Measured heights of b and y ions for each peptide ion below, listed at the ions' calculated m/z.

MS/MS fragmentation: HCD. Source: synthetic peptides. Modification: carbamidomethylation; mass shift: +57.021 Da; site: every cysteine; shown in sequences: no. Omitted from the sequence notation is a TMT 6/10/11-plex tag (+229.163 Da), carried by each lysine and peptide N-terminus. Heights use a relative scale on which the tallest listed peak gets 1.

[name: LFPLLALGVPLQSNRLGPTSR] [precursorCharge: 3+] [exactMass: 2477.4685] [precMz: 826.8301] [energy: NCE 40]
                m/z  relative abundance                 ion
            175.119                0.26                  y1
            262.151                0.06                  y2
            343.254                1.00                  b1
            393.733                0.02               y7 2+
            450.754                0.02               y8 2+
            460.251                0.05                  y4
            490.323                0.80                  b2
            494.270                0.02               y9 2+
            517.273                0.17                  y5
            558.299                0.02              y10 2+
            587.375                0.06                  b3
            630.357                0.16                  y6
            663.368                0.27              y12 2+
            700.460                0.61                  b4
            712.902                0.05              y13 2+
            741.413                0.13              y14 2+
            797.955                0.11              y15 2+
            813.544                0.34                  b5
            833.473                0.18              y16 2+
            884.581                0.43                  b6
            890.015                0.13              y17 2+
            900.501                0.01                  y8
            925.067                0.01              b15 2+
            946.557                0.08              y18 2+
            987.533                0.03                  y9
            995.084                0.66              y19 2+
            997.665                0.09                  b7
           1054.686                0.24                  b8
           1068.618                0.30              y20 2+
           1115.592                0.01                 y10
           1153.755                0.08                  b9
           1228.676                0.02                 y11
           1325.728                0.20                 y12
           1481.818                0.05                 y14
           1594.902                0.02                 y15
           1665.939                0.02                 y16

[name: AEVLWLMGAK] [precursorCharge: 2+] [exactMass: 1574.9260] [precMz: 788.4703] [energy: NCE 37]
                m/z  relative abundance                 ion
            301.207                0.24                  b1
            376.276                0.39                  y1
            430.250                0.88                  b2
            447.313                0.16                  y2
            504.334                0.60                  y3
            529.318                0.79                  b3
            635.375                0.62                  y4
            642.402                1.00                  b4
            748.459                0.50                  y5
            828.482                0.56                  b5
            934.538                0.47                  y6
            941.566                0.42                  b6
           1047.622                0.30                  y7
           1072.606                0.16                  b7
           1129.628                0.10                  b8
           1146.691                0.12                  y8
           1200.665                0.08                  b9
           1275.733                0.07                  y9

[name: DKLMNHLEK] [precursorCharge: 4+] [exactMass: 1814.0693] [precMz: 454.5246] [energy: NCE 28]
                m/z  relative abundance                 ion
            309.705                0.10               y3 2+
            345.197                0.02                  b1
            376.276                0.27                  y1
            378.234                0.06               y4 2+
            399.899                0.54               b6 3+
            408.273                0.04               b3 2+
            435.256                0.02               y5 2+
            437.593                0.19               b7 3+
            473.793                0.10               b4 2+
            480.608                0.12               b8 3+
            505.318                0.94                  y2
            530.815                1.00               b5 2+
            599.344                0.69               b6 2+
            618.402                0.23                  y3

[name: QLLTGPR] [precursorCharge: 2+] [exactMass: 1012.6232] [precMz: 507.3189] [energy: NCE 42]
                m/z  relative abundance                 ion
            175.119                0.40                  y1
            272.172                0.14                  y2
            329.193                0.18                  y3
            358.229                1.00                  b1
            430.241                0.16                  y4
            471.313                0.99                  b2
            543.325                0.15                  y5
            584.397                0.61                  b3
            656.409                0.32                  y6
            685.445                0.29                  b4
            742.466                0.29                  b5

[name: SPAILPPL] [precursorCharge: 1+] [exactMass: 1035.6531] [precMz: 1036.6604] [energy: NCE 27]
                m/z  relative abundance                 ion
            229.155                0.01                  y2
            317.202                0.05                  b1
            326.207                0.13                  y3
            485.292                0.05                  b3
            598.376                0.29                  b4
            711.460                1.00                  b5
            720.465                0.03                  y7
            808.513                0.04                  b6

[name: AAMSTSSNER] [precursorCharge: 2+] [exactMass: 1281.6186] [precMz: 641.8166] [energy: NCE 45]
                m/z  relative abundance                 ion
            175.119                1.00                  y1
            301.207                0.61                  b1
            304.162                0.14                  y2
            372.244                0.72                  b2
            418.204                0.05                  y3
            503.285                0.45                  b3
            505.237                0.09                  y4
            590.317                0.32                  b4
            592.269                0.08                  y5
            691.365                0.22                  b5
            693.316                0.08                  y6
            778.397                0.14                  b6
            780.348                0.11                  y7
            865.429                0.06                  b7
            911.389                0.07                  y8
            979.472                0.05                  b8
            982.426                0.10                  y9